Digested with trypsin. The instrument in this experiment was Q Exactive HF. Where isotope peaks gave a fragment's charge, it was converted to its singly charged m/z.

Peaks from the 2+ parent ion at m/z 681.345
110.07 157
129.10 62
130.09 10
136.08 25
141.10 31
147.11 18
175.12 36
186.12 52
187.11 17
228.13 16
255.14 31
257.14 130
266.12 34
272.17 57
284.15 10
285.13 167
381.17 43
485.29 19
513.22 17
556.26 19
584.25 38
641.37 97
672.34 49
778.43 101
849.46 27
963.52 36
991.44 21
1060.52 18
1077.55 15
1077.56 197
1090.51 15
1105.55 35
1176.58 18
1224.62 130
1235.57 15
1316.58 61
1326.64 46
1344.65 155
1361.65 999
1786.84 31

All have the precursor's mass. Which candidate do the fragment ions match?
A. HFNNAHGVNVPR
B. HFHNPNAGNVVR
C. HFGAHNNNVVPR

A: HFNNAHGVNVPR.

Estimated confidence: 99%
Matched peaks:
110.07  Imm-H
175.12  y1
255.14  y2-NH3
257.14  a2
266.12  int. AHG
272.17  y2
285.13  b2
381.17  b3-H2O
485.29  y4
513.22  b4
556.26  a5
584.25  b5
641.37  y6
672.34  prec-H2O 2+
778.43  y7
849.46  y8
963.52  y9
991.44  b9
1060.52  y10-NH3
1077.56  y10
1090.51  b10
1224.62  y11